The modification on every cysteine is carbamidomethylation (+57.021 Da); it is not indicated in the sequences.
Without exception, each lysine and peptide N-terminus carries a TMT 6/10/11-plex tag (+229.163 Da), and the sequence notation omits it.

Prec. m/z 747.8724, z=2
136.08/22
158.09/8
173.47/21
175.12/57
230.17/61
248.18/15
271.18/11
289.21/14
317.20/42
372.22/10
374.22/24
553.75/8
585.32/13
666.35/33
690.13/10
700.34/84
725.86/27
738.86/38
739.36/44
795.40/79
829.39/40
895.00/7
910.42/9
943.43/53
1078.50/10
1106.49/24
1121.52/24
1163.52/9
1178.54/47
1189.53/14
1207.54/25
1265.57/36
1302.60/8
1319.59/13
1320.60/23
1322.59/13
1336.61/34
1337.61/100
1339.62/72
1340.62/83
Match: SGPNDENYTIR, probability 0.99
Modified residues: only the fixed ones
Formula: C60[13C]4H100N17[15N]O23
Calculated mass: 1493.7313 Da
Precursor error: -0.7 ppm
Matched intensity: 63%
Protein: Uncharacterized protein (CTHT_0068150, G0SGZ9)
Peaks accounted for: 700.34 b5, 795.40 y6, 230.17 tag ion, 175.12 y1, 943.43 b7, 1178.54 y10, 739.36 precursor-NH3²⁺, 317.20 b1, 829.39 b6, 738.86 precursor-H2O²⁺, 666.35 y5, 1207.54 b9, 374.22 b2, 1121.52 y9, 1106.49 b8, 136.08 Y immonium, 289.21 a1, 1189.53 b9-H2O, 585.32 b4, 271.18 y2-NH3, 1078.50 a8, 372.22 y3-NH3, 910.42 y7, 1302.60 b10-H2O, 158.09 y1-NH3

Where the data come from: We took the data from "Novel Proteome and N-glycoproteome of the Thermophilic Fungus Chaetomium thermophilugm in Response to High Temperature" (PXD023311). In terms of species, the sample is from Thermochaetoides thermophila. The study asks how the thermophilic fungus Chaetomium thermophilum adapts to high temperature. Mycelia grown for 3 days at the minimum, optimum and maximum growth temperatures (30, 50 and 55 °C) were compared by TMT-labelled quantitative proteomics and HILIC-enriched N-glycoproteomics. The sample: strain: CGMCC 3.17990; material: mycelium; medium: CCM medium; time: 3 days growth; temperature: 30, 50 and 55 °C mixed in one TMT set; fraction: 5. The proteins underwent trypsin digestion. Spectra were acquired by HCD fragmentation; the instrument was Q Exactive Plus.